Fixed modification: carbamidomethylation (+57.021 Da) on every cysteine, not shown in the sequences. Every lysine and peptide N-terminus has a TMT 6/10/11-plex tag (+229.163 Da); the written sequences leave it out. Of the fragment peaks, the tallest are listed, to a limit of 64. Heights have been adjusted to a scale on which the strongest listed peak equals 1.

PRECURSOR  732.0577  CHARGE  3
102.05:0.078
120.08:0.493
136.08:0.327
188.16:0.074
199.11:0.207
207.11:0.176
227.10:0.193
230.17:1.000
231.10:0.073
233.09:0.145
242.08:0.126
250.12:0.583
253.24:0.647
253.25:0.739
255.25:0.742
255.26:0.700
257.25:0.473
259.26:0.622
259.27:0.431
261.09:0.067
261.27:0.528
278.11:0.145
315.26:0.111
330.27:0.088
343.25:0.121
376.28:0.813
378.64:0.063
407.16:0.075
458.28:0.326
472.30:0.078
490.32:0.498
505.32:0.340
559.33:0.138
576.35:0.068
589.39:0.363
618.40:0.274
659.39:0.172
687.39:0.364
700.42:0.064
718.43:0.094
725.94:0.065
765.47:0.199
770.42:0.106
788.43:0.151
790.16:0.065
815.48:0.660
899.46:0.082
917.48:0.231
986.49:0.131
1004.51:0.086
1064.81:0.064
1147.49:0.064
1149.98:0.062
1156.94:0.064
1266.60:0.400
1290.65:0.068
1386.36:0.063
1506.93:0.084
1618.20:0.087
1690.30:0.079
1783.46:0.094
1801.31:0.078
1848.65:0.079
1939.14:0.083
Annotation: 376.28 [y1], 490.32 [y2], 589.39 [y3], 718.43 [y4], 815.48 [y5], 343.25 [b1], 458.28 [b2], 559.33 [b3], 687.39 [b4], 788.43 [b5], 917.48 [b6], 1004.51 [b7], 1266.60 [b9], 700.42 [y4-H2O], 770.42 [b5-H2O], 899.46 [b6-H2O], 986.49 [b7-H2O], 315.26 [a1], 659.39 [a4], 102.05 [immonium E], 120.08 [immonium F], 230.17 [whole tag]
Best candidate: IDTQTESFDIPEVNK, 99%
Modifications: only the fixed ones; Theoretical neutral mass: 2193.1571 Da; Error: -2.6 ppm; Explained intensity: 41%; Cleavages seen: 13 of 14; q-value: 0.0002; Measured neutral mass: 2193.151 Da; Residues whose order the peaks leave open: F8-D9

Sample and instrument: The sample was prepared from Mytilus galloprovincialis. Sample details: material: oocytes; multiplexed conditions: seawater control, DMSO 1.5 M, ethylene glycol 1.5 M, each cryoprotectant with flash freezing or monitored slow freezing; fraction: 3. Protein digestion was performed with trypsin. Source instrument: LTQ Orbitrap Elite.